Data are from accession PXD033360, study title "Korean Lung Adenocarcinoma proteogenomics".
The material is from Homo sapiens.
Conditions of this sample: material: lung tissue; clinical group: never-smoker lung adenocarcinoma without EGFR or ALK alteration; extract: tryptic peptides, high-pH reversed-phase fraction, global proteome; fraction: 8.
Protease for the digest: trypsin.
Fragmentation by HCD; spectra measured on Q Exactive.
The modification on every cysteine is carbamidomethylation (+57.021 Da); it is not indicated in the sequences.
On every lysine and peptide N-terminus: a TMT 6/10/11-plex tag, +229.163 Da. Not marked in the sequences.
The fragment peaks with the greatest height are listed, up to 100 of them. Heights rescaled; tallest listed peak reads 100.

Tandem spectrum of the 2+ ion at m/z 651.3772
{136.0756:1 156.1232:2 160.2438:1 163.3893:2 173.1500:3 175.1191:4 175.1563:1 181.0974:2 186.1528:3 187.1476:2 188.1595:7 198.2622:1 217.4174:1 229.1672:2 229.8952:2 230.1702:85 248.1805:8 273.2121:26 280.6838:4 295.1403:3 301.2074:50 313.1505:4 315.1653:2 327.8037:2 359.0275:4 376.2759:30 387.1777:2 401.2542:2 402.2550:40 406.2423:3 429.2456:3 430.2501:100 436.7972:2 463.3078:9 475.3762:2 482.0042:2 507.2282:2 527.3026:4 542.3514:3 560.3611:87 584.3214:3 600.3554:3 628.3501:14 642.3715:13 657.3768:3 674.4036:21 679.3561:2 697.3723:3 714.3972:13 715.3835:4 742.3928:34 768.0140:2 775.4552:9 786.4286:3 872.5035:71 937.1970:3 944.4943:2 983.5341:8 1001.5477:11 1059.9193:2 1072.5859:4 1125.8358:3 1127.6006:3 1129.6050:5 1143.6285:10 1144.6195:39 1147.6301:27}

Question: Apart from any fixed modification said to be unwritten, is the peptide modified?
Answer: No.

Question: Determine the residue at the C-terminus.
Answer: Residue: lysine (K).

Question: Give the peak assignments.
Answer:
tag ion	230.1702
a1	273.2121
internal PTN-H2O	295.1403
b1	301.2074
internal PTN	313.1505
y1	376.2759
a2	402.2550
b2	430.2501
y2	463.3078
b3	527.3026
y3-H2O	542.3514
y3	560.3611
a4	600.3554
b4	628.3501
p-H2O²⁺	642.3715
y4-NH3	657.3768
y4	674.4036
a5	714.3972
b5	742.3928
y5	775.4552
y6	872.5035
y7-H2O	983.5341
y7	1001.5477

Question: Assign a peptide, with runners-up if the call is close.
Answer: AEPTNPSK
P(correct): 0.99
Competing matches: n/a